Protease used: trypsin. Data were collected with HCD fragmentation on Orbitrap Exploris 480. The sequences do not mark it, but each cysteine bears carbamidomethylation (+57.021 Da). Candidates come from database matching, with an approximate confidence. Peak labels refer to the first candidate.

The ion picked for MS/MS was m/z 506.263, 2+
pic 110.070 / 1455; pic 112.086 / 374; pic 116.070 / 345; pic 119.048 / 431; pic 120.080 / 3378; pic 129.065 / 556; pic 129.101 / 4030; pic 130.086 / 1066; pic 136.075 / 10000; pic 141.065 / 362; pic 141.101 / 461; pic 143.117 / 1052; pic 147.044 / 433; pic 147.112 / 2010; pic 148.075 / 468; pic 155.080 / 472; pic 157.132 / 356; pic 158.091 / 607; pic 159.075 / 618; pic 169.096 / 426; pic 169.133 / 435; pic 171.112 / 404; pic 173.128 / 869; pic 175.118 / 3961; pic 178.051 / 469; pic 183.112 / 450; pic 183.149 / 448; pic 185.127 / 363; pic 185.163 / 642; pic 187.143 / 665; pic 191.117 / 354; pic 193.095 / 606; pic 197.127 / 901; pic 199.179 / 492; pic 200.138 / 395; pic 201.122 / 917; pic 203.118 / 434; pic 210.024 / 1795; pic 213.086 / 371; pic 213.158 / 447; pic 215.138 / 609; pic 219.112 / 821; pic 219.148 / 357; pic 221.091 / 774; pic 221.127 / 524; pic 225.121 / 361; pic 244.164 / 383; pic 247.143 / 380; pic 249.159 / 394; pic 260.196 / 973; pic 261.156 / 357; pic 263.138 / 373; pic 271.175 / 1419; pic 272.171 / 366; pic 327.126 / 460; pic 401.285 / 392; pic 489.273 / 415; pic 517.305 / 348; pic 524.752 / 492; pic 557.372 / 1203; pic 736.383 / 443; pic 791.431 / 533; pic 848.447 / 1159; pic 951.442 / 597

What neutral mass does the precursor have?
The expression (m/z − 1.00728) × 2 evaluates to 1010.511 Da.

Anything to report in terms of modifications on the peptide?
No.

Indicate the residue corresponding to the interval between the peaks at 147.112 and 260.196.
The difference is 113.084, which corresponds to leucine or isoleucine (L/I), residue mass 113.084.

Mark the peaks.
| m/z | ion |
|---|---|
| 147.112 | y1 |
| 260.196 | y2 |
| 791.431 | y7 |
| 848.447 | y8 |
| 221.091 | b2 |
| 129.101 | y1-H2O |
| 130.086 | y1-NH3 |
| 193.095 | a2 |
| 136.075 | imm Y |

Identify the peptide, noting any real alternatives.
YGSAEMLLK
Confidence in the match: 98%

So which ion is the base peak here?
Identity of m/z 136.075: imm Y - the immonium ion of tyrosine.

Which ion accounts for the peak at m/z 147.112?
Peak at m/z 147.112, assigned y1: the last residue (K), charge 1+.

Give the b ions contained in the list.
b2.